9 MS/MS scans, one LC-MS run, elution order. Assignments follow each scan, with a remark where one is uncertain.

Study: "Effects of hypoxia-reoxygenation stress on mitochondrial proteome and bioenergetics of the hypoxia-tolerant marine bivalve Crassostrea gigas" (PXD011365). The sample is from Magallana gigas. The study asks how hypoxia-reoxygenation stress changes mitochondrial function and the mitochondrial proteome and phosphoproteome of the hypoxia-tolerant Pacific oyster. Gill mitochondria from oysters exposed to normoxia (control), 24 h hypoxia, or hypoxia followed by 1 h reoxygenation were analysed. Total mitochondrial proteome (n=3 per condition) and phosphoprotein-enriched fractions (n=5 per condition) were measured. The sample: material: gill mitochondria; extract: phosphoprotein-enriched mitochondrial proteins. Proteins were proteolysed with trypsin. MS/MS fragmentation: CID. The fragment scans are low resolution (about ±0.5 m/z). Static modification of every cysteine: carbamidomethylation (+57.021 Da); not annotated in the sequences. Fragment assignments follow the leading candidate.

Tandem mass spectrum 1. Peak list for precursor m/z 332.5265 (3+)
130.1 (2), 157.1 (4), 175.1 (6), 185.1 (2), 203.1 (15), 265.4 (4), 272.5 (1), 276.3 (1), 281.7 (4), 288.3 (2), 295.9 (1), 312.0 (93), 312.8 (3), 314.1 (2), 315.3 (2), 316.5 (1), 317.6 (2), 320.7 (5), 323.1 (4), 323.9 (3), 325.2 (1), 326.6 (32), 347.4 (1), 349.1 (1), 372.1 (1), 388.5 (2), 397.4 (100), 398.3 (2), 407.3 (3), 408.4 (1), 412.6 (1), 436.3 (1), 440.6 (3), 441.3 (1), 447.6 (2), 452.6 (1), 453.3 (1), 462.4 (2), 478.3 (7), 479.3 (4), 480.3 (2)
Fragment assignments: -
Best match: no peptide assigned
Observed mass: 994.558 Da

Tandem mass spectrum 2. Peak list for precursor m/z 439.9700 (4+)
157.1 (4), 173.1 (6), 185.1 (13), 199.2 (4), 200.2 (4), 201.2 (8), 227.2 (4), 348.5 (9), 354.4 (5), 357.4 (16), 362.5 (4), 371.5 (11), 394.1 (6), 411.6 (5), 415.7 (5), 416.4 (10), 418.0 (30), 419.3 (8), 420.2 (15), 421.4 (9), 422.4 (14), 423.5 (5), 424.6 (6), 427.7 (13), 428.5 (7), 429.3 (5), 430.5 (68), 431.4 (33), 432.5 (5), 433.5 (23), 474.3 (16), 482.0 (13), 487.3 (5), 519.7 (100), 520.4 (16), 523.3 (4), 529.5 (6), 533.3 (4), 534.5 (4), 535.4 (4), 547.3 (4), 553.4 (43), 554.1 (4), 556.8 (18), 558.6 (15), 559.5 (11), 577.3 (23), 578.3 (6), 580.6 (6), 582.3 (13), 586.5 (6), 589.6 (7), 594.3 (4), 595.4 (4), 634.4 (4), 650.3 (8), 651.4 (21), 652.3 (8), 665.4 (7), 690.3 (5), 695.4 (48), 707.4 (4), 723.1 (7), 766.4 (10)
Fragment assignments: -
Best match: unassigned
Observed mass: 1755.851 Da

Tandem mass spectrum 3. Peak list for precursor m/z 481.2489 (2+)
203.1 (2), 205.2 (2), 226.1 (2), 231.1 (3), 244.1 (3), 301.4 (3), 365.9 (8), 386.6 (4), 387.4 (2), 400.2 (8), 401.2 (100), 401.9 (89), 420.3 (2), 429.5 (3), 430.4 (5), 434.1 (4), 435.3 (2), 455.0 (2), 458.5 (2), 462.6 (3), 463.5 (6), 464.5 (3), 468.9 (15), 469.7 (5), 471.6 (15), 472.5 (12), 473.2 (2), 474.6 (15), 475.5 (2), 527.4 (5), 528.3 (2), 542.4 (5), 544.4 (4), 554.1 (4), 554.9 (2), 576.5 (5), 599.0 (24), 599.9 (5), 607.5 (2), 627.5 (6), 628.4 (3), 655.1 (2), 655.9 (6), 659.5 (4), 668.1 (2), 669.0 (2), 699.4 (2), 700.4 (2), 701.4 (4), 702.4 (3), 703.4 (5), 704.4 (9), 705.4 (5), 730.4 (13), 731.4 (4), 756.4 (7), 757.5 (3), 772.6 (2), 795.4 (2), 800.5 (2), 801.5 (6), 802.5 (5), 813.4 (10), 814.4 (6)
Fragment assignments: -
Best match: unidentified
Observed mass: 960.483 Da

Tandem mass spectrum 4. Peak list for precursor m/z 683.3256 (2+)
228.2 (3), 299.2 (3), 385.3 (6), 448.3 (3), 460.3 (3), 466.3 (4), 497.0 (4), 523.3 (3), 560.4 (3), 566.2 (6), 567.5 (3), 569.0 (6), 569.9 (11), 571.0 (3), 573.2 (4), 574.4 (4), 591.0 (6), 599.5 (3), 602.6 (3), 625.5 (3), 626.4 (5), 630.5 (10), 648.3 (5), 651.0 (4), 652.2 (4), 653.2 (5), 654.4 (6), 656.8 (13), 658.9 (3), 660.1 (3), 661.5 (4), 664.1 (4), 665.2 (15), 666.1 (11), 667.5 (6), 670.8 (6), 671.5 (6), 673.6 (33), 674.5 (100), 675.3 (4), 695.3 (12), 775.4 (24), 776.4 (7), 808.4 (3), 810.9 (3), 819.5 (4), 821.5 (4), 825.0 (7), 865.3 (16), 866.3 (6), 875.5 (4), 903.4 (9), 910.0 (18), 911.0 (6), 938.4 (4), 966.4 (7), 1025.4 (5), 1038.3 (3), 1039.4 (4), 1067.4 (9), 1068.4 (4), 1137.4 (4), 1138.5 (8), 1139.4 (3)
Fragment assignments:
674.5 prec-H2O^2
865.3 y7
695.3 y5
1067.4 y9
966.4 y8
566.2 y4
671.5 b7
866.3 y7 13C
654.4 b7-NH3
1068.4 y9 13C
808.4 y6
299.2 b3
Best match: QGITTGIECMQK
Reliability: 0.85
Monoisotopic mass: 1364.6428 Da | Precursor error: -4.5 ppm | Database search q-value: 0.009 | Observed mass: 1364.637 Da

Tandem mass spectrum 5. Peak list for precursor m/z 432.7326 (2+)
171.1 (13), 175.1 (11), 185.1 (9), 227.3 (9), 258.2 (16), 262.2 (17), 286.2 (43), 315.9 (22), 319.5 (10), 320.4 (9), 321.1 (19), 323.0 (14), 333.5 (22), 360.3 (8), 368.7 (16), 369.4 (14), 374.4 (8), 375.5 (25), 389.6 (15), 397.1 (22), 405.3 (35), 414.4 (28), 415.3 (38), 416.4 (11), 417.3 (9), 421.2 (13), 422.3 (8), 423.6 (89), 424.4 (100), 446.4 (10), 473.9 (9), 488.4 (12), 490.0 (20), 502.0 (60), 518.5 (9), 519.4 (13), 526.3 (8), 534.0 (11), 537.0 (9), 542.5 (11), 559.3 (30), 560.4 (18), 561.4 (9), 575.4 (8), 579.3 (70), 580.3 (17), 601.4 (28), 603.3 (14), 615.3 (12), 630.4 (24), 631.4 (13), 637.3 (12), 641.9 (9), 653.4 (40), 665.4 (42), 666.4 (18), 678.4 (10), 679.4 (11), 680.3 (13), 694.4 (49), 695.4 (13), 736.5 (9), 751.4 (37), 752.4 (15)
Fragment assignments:
423.6 prec-H2O^2
579.3 y5
694.4 y6
286.2 b3
751.4 y7
580.3 y5 13C
262.2 y2
258.2 a3
752.4 y7 13C
603.3 b6
171.1 b2
695.4 y6 13C
175.1 y1
Best match: LGDFGLSR
Reliability: 0.75
Observed mass: 863.451 Da

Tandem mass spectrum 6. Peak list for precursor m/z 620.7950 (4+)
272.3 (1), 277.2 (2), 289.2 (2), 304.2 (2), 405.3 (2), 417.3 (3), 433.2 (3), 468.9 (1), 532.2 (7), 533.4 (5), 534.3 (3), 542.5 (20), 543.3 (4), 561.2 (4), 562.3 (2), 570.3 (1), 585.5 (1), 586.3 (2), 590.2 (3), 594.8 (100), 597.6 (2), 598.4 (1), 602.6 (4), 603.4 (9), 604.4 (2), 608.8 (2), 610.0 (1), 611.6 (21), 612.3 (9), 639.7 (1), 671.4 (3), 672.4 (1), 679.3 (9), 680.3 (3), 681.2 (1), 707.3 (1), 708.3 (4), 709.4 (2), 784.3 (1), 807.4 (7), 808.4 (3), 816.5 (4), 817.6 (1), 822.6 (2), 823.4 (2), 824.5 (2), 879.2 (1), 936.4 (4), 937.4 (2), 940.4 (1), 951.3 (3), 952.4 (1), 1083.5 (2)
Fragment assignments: -
Best match: no peptide assigned
Observed mass: 2479.151 Da

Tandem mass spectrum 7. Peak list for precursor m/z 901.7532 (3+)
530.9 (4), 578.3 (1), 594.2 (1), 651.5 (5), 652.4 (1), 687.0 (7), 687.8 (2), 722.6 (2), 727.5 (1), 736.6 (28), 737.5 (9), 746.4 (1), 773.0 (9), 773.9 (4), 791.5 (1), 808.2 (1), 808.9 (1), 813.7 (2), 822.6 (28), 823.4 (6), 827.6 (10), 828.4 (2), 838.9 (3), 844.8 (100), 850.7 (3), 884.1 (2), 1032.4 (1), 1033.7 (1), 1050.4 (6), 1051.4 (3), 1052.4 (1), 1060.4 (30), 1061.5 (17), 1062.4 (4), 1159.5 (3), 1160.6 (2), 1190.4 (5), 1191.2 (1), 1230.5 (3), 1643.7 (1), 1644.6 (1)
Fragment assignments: -
Best match: no confident match
Observed mass: 2702.238 Da

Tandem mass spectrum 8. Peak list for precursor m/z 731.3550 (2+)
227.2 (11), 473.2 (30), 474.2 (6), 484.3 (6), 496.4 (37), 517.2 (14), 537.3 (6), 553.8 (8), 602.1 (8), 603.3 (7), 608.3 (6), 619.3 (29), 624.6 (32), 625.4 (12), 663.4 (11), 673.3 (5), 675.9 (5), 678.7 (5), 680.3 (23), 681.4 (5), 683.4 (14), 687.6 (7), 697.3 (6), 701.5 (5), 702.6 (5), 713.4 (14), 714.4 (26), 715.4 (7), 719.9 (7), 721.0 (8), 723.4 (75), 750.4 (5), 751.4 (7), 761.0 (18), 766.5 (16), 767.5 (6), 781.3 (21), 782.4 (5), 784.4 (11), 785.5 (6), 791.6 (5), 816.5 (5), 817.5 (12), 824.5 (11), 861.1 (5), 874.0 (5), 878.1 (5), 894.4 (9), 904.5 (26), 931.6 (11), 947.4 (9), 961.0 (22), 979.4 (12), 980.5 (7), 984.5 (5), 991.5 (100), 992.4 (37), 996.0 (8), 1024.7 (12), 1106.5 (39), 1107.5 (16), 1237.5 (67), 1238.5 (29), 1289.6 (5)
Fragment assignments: -
Best match: unidentified
Observed mass: 1460.695 Da

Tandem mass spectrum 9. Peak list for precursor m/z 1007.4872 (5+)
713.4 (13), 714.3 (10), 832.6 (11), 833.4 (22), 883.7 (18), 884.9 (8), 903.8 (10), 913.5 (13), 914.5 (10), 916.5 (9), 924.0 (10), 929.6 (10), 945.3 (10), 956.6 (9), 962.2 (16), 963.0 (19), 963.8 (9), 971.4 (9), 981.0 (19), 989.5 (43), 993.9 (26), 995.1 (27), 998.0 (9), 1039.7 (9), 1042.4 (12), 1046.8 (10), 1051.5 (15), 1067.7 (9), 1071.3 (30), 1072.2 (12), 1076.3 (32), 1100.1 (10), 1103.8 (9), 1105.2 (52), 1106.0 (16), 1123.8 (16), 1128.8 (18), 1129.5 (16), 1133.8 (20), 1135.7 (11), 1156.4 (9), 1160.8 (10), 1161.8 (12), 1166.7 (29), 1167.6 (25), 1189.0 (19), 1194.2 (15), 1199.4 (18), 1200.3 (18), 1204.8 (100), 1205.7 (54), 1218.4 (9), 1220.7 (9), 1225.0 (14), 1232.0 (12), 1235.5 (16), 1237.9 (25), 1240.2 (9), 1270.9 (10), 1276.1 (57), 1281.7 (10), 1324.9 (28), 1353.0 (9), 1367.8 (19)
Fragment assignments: -
Best match: unknown
Observed mass: 5032.400 Da